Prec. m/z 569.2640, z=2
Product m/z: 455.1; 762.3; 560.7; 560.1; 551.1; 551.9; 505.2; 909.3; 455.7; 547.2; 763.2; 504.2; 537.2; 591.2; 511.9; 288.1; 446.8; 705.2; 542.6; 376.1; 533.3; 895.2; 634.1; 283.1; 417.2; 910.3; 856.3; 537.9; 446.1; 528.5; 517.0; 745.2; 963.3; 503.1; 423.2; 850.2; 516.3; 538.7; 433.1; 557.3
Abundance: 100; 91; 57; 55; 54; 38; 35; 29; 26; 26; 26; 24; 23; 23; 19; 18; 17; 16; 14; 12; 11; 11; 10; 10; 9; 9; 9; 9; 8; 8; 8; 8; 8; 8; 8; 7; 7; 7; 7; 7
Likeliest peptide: DLM[+15.9949]GNSSELR - confident
Mods: oxidation on M3 | Theoretical neutral mass: 1136.5132 Da | Share of listed intensity explained: 58% | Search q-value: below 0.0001 | Species: Escherichia coli | Neutral mass: 1136.513 Da | Order taken from the database: none
Ion assignments:
y2+	288.1
b3+	376.1
y3+	417.2
b4+	433.1
y8-H2O++	446.1
y8++	455.1
y4+	504.2
y9++	511.9
b5+	547.2
p-H2O++	560.1
y5+	591.2
b6+	634.1
y6+	705.2
y7-NH3+	745.2
y7+	762.3
y7+ iso1	763.2
b8+	850.2
y8+	909.3
y8+ iso1	910.3
b9+	963.3

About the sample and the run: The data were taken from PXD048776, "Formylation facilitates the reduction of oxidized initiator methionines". The sample was taken from Escherichia coli. Conditions of this sample: method: C18 nanoLC, Orbitrap Fusion Lumos, positive mode, DDA CID. Protease for the digest: trypsin. Ion dissociation was performed by CID. MS2 resolution: low (0.5 m/z tolerance).